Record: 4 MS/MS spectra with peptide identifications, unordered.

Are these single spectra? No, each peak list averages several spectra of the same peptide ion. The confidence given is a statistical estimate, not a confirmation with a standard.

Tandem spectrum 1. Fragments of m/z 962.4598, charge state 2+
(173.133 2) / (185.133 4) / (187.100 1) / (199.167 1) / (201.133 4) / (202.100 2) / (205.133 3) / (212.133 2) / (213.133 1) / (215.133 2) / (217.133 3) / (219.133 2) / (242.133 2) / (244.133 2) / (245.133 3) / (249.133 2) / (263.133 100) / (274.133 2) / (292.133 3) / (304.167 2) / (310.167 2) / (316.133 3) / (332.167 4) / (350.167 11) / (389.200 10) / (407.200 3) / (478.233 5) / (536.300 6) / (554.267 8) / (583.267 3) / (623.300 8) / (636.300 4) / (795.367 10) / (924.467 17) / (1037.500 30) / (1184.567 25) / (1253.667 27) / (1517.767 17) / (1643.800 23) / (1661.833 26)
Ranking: {"TVIGDHGDELFSVFGSPF": 0.99}
Peak annotations:
(173.133 2) a2 / (185.133 4) none / (187.100 1) none / (199.167 1) none / (201.133 4) none / (202.100 2) none / (205.133 3) none / (212.133 2) none / (213.133 1) none / (215.133 2) none / (217.133 3) none / (219.133 2) none / (242.133 2) none / (244.133 2) none / (245.133 3) y2-H2O / (249.133 2) none / (263.133 100) y2 / (274.133 2) none / (292.133 3) int. FGS / (304.167 2) int. VFG / (310.167 2) none / (316.133 3) none / (332.167 4) y3-H2O / (350.167 11) y3 / (389.200 10) y4-H2O / (407.200 3) y4 / (478.233 5) none / (536.300 6) none / (554.267 8) y5 / (583.267 3) none / (623.300 8) b6 / (636.300 4) b12^2 / (795.367 10) b8 / (924.467 17) none / (1037.500 30) b10 / (1184.567 25) b11 / (1253.667 27) none / (1517.767 17) b14 / (1643.800 23) b16-H2O / (1661.833 26) b16

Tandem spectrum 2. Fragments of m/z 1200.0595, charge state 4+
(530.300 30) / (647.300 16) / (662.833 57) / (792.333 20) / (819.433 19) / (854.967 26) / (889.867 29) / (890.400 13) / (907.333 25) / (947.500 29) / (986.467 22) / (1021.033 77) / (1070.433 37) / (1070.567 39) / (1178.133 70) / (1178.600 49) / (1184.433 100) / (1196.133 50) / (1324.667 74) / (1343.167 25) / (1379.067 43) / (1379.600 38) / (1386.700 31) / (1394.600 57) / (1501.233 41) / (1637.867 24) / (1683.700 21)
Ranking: {"YPSWEEDYNPISDSLNDSGC(cam)ISQVFGQASLIPQLFGHDQQVR": 0.90}
Peak annotations:
(530.300 30) y4 / (647.300 16) none / (662.833 57) y11^2 / (792.333 20) b6 / (819.433 19) y14^2 / (854.967 26) y15^2 / (889.867 29) none / (890.400 13) none / (907.333 25) b7 / (947.500 29) y17^2 / (986.467 22) y8 / (1021.033 77) y18^2 / (1070.433 37) b8 / (1070.567 39) y19^2 / (1178.133 70) y21^2 / (1178.600 49) none / (1184.433 100) b9 / (1196.133 50) none / (1324.667 74) y11 / (1343.167 25) y24^2 / (1379.067 43) none / (1379.600 38) none / (1386.700 31) y25^2 / (1394.600 57) b11 / (1501.233 41) y27^2 / (1637.867 24) y14 / (1683.700 21) b14

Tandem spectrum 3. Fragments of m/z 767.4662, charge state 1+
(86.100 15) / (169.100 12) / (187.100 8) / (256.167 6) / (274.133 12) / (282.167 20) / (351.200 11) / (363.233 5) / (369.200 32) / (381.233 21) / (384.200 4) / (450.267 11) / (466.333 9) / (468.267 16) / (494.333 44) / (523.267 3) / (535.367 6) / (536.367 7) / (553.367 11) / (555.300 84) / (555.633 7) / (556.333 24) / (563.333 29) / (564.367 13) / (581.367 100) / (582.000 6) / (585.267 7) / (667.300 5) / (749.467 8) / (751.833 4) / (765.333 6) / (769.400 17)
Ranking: {"VLPALSPA": 0.90}
Peak annotations:
(86.100 15) none / (169.100 12) y2-H2O / (187.100 8) none / (256.167 6) none / (274.133 12) y3 / (282.167 20) none / (351.200 11) none / (363.233 5) b4-H2O / (369.200 32) y4-H2O / (381.233 21) none / (384.200 4) none / (450.267 11) none / (466.333 9) a5 / (468.267 16) none / (494.333 44) b5 / (523.267 3) none / (535.367 6) none / (536.367 7) none / (553.367 11) a6 / (555.300 84) y6 / (555.633 7) none / (556.333 24) none / (563.333 29) b6-H2O / (564.367 13) none / (581.367 100) b6 / (582.000 6) none / (585.267 7) none / (667.300 5) none / (749.467 8) p-H2O / (751.833 4) none / (765.333 6) none / (769.400 17) none

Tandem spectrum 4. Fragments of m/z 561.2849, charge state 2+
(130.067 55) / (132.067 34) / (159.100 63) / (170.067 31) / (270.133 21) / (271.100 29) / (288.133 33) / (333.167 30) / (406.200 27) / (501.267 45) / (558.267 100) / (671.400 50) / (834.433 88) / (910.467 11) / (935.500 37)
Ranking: {"WTYIGPAGEK": 0.99}
Peak annotations:
(130.067 55) none / (132.067 34) none / (159.100 63) none / (170.067 31) none / (270.133 21) b2-H2O / (271.100 29) none / (288.133 33) b2 / (333.167 30) y3 / (406.200 27) none / (501.267 45) y5 / (558.267 100) y6 / (671.400 50) none / (834.433 88) y8 / (910.467 11) none / (935.500 37) y9

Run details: The sample was taken from Rattus norvegicus. The data were collected using CID fragmentation.